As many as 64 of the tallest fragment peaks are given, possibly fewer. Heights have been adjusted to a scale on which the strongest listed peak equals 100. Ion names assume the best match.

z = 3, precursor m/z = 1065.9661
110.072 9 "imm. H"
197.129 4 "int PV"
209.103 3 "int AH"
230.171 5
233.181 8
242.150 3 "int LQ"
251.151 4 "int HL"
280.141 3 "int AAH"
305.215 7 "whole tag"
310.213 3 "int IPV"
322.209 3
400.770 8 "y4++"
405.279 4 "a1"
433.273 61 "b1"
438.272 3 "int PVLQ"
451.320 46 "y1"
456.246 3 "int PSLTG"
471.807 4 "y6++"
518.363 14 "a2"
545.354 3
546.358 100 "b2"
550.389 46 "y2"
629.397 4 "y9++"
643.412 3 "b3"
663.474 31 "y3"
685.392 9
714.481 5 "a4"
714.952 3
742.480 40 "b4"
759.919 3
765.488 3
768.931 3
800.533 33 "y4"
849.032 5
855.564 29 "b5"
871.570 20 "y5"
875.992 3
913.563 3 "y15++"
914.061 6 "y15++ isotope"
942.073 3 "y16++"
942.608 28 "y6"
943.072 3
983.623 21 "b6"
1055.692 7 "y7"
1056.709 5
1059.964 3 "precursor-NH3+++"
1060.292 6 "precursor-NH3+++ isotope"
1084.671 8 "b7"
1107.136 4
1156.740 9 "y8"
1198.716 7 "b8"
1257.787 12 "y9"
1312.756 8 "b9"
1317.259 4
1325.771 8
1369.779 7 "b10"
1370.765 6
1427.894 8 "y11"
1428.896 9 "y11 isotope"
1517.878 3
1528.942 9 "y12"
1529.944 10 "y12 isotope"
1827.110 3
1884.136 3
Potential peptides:
- (+304.21)-QIPVLQTNNGPSLTGLTTIAAHLVK(+304.21) via the M+1 peak (0.90)
Modified residues: a TMTpro tag on the N-terminus and a TMTpro tag on K25 | Calculated monoisotopic mass: 3193.8684 Da | Bonds covered: 21 of 24 | Taxon: Homo sapiens | Precursor neutral mass: 3194.876 Da (M+1 peak)

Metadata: The specimen is from Homo sapiens. Conditions of this sample: material: cells; health: childhood B cell precursor acute lymphoblastic leukemia; extract: soluble protein after heat treatment; fraction: 56. Digest: trypsin. Setup: Q Exactive HF, HCD.